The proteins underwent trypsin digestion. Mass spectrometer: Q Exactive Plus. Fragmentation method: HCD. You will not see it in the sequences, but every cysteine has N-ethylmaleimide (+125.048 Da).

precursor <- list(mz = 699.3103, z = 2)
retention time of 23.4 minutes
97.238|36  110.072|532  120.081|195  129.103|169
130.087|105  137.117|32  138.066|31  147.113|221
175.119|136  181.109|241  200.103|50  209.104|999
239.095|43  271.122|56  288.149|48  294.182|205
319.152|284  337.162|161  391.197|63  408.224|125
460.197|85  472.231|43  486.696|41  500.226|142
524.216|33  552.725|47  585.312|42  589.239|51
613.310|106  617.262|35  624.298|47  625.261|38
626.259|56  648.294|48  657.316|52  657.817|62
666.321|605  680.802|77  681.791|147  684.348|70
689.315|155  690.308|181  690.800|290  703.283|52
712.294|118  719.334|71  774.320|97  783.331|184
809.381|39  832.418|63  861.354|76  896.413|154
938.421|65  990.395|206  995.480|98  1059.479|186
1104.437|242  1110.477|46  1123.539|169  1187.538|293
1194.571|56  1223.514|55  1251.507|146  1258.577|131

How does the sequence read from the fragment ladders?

The precursor ion (m/z 699.3103, charge 2+) has a neutral mass of 1396.606 Da.

y-ion series, C-terminus onward, starting at 19.018 (water plus a proton):
y1 147.113: +128.095 = K
y2 294.182: +147.069 = F
y3 408.224: +114.042 = N
y5 624.298: +216.074 = a gap consistent with D + T, or E + S
y7 809.381: +185.083 = a gap consistent with A + N, or G + Q
y8 938.421: +129.040 = E
y10 1110.477: +172.056 = a gap consistent with D + G
Step from the final y ion to the whole peptide (MH+): 287.14 = a gap consistent with M + R, or T + W

Reading from the N-terminal end, the b series starts at a proton (1.007):
b2 288.149: +287.142 = a gap consistent with M + R, or T + W
b4 460.197: +172.048 = a gap consistent with D + G
b5 589.239: +129.042 = E
b6 703.283: +114.044 = N
b7 774.320: +71.037 = A
b8 861.354: +87.034 = S
b9 990.395: +129.041 = E
b10 1104.437: +114.042 = N
b11 1251.507: +147.070 = F
Mass difference, last b ion to MH+ minus H2O: 128.10 = K

Putting the steps together: <gap 287.142><gap 172.048>ENASENFK. This is not a full sequence.

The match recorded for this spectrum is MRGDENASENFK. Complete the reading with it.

287.142 Da is MR, whose residues add up to 287.142.
172.048 Da is GD, whose residues add up to 172.048.
Peptide mass: 1396.604 Da (calculated).

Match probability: 99%
Explained peaks: immonium F = 120.081, y1-H2O = 129.103, y1-NH3 = 130.087, y1 = 147.113, b2-NH3 = 271.122, b2 = 288.149, y2 = 294.182, y3-NH3 = 391.197, y3 = 408.224, b4 = 460.197, b9-H2O 2+ = 486.696, b10 2+ = 552.725, b5 = 589.239, y5 = 624.298, b11 2+ = 626.259, parent-H2O 2+ = 690.308, parent-NH3 2+ = 690.800, b6 = 703.283, b7 = 774.320, y7 = 809.381, b8 = 861.354, y8 = 938.421, b9 = 990.395, b10 = 1104.437, y10 = 1110.477, a11 = 1223.514, b11 = 1251.507
Apparently also in the isolation window: HAQYLASTSM[Oxidation]DR (2+, m/z 698.32): y1 = 175.119, b2 = 209.104, b3 = 337.162, b4 = 500.226, y4 = 524.216, b5 = 613.310, y5 = 625.261, b6 = 684.348, y6 = 712.294, y7 = 783.331, y8 = 896.413, y9 = 1059.479, y10 = 1187.538, y11 = 1258.577